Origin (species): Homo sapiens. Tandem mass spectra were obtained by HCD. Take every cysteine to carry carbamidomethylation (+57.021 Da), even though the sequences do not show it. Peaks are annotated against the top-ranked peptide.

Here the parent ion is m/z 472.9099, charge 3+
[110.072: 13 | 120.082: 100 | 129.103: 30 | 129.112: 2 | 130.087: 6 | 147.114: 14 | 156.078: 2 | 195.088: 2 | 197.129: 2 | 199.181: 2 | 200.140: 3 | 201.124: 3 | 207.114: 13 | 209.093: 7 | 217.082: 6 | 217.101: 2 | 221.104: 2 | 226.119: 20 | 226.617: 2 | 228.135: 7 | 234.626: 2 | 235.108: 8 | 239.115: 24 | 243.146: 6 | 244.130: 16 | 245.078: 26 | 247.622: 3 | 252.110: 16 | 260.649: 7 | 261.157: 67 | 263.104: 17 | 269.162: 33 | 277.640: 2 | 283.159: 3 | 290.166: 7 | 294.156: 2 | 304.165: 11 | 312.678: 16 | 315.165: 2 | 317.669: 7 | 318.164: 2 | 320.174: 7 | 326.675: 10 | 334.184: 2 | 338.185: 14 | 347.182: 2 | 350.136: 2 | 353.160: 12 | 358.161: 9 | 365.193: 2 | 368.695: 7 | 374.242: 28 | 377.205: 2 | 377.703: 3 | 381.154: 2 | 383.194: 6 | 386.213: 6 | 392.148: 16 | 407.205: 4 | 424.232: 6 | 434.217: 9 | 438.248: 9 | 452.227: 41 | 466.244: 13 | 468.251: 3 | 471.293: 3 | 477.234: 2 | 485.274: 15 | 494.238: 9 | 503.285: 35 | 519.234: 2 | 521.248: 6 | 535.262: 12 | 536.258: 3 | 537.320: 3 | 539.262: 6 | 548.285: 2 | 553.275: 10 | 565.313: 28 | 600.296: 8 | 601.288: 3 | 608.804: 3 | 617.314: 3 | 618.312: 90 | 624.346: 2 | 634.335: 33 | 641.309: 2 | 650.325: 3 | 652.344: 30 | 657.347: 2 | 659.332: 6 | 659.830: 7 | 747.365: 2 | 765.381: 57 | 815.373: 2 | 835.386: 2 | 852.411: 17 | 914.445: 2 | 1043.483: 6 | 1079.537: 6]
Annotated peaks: 147.11 is y1 +K; 261.16 is y2 +N; 374.24 is y3 +I; 503.29 is y4 +E; 618.31 is y5 +D; 765.38 is y6 +F; 383.19 is y6++; 852.41 is y7 +S; 1079.54 is y9 +NL; 608.80 is y10++ +H; 659.33 is y11++ +T; 201.12 is b2 +VT; 338.19 is b3 +H; 452.23 is b4 +N; 226.62 is b4++; 565.31 is b5 +L; 283.16 is b5++; 652.34 is b6 +S; 326.68 is b6++; 914.45 is b8 +FD; 1043.48 is b9 +E; 129.10 is y1-H2O; 130.09 is y1-NH3; 243.15 is y2-H2O; 244.13 is y2-NH3; 485.27 is y4-H2O; 600.30 is y5-H2O; 601.29 is y5-NH3; 747.37 is y6-H2O; 835.39 is y7-NH3; 650.33 is y11-H2O++; 320.17 is b3-H2O; 434.22 is b4-H2O; 548.29 is b5-NH3; 634.34 is b6-H2O; 317.67 is b6-H2O++; 318.16 is b6-NH3++; 424.23 is a4; 537.32 is a5; 624.35 is a6; 200.14 is internal NL-CO; 207.11 is internal SF-CO; 217.08 is internal DE-CO; 221.10 is internal TH-H2O; 228.14 is internal NL; 235.11 is internal SF; 239.12 is internal TH; 245.08 is internal DE; 252.11 is internal HN; 263.10 is internal FD; 315.17 is internal NLS; 350.14 is internal SFD; 353.16 is internal THN; 358.16 is internal DEI; 365.19 is internal HNL; 392.15 is internal FDE; 466.24 is internal THNL; 110.07 is imm. H; 120.08 is imm. F; 659.83 is y11++ 13C
Proposed sequence: VTHNLSFDEINK
Assignment confidence: almost certain
Modifications: none
Molecular formula: C62H97N17O21
Monoisotopic mass: 1415.7045 Da
Explained intensity: 81%
Bond coverage: 11 of 11
Protein: Alcohol dehydrogenase class-3 (ADH5, P11766)
Residues: 346-357
Protein's organism: Homo sapiens
Neutral mass: 1415.708 Da
Residues whose order the peaks leave open: none